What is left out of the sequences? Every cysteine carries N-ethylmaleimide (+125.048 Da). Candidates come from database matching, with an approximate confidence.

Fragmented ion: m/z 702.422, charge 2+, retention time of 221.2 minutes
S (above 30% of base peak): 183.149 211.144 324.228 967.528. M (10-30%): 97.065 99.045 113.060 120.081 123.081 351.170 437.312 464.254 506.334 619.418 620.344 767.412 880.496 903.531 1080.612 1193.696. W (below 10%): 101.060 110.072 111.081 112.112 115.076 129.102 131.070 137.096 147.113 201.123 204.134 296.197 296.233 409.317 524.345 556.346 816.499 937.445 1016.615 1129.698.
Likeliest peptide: (+26.02)-LALLSLFGVLM(+15.99)GK (85%)
Mods: an acetaldehyde adduct on the N-terminus and oxidation on M11; Cleavages seen: 10 of 12; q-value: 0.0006; Protein match: Protein purity of essence (poe, Q9VLT5); Organism: Drosophila melanogaster; Neutral mass: 1402.829 Da
Interpreted peaks:
| m/z | ion |
|---|---|
| 147.113 | y1 |
| 204.134 | y2 |
| 351.170 | y3 |
| 464.254 | y4 |
| 620.344 | y6 |
| 767.412 | y7 |
| 880.496 | y8 |
| 967.528 | y9 |
| 1080.612 | y10 |
| 1193.696 | y11 |
| 211.144 | b2 |
| 324.228 | b3 |
| 437.312 | b4 |
| 524.345 | b5 |
| 129.102 | y1-H2O |
| 556.346 | y6-CH4SO |
| 816.499 | y8-CH4SO |
| 903.531 | y9-CH4SO |
| 1016.615 | y10-CH4SO |
| 1129.698 | y11-CH4SO |
| 506.334 | b5-H2O |
| 619.418 | b6-H2O |
| 112.112 | a1 |
| 183.149 | a2 |
| 296.233 | a3 |
| 409.317 | a4 |
| 201.123 | int LS |
| 120.081 | immonium F |

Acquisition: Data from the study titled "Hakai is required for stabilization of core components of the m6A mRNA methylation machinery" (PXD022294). Origin (species): Drosophila melanogaster. Conditions of this sample: strain: S2R+; material: cells; genotype: control knockdown (lacZ dsRNA). Peptides were generated by digestion with trypsin. Peptides were fragmented with HCD and the spectra were recorded on Q Exactive Plus.